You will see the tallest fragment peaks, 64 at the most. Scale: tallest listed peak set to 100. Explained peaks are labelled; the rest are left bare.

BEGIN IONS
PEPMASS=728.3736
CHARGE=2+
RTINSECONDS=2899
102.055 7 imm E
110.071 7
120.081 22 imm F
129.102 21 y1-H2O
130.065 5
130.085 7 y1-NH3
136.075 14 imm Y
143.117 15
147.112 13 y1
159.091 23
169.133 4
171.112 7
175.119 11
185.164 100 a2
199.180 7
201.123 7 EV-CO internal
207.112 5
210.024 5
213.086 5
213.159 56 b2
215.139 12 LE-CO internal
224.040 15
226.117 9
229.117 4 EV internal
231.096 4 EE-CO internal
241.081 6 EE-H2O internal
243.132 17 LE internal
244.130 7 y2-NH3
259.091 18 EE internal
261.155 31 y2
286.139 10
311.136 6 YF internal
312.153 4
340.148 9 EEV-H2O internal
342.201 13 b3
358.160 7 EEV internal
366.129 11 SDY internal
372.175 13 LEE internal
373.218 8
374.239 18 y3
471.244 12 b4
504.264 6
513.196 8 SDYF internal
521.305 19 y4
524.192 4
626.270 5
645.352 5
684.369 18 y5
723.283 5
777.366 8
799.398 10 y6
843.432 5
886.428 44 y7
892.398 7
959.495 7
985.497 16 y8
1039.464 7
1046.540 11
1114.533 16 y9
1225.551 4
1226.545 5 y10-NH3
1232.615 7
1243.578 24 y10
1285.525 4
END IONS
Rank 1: VLEEVSDYFLNK (prob. 0.99)
Formula: C67H102N14O22 | Calculated monoisotopic mass: 1454.7293 Da | Intensity explained: 72% | Bonds covered: 10 of 11 | Stretches of unproven order: V1-L2

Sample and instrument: Proteins were proteolysed with trypsin. MS used: Q Exactive HF.